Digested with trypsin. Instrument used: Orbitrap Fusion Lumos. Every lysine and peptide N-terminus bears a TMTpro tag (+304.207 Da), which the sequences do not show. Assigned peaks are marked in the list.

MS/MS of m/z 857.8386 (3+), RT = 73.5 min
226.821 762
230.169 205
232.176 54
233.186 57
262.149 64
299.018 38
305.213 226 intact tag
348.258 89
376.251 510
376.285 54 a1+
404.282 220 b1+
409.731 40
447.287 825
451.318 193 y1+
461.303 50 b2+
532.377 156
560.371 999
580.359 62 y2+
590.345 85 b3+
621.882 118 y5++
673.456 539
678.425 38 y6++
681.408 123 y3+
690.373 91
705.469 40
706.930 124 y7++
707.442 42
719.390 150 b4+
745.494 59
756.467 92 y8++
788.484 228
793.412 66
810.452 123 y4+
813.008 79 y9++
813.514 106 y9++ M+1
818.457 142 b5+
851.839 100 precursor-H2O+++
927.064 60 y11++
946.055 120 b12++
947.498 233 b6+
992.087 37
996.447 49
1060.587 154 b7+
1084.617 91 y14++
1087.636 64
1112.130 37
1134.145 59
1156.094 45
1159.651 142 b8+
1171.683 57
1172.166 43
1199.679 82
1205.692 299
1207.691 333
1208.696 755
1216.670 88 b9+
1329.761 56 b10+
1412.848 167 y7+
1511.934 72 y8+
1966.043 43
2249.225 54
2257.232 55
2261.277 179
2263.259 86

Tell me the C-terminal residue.
It is lysine (K).

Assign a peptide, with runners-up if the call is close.
VGEEVEIVGIKETQ(deam)K, probability 99%

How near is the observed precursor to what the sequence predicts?
With a calculated m/z of 857.8402, the error comes to -1.9 ppm.

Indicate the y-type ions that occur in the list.
y1, y2, y3, y4, y5, y6, y7, y8, y9, y11 and y14.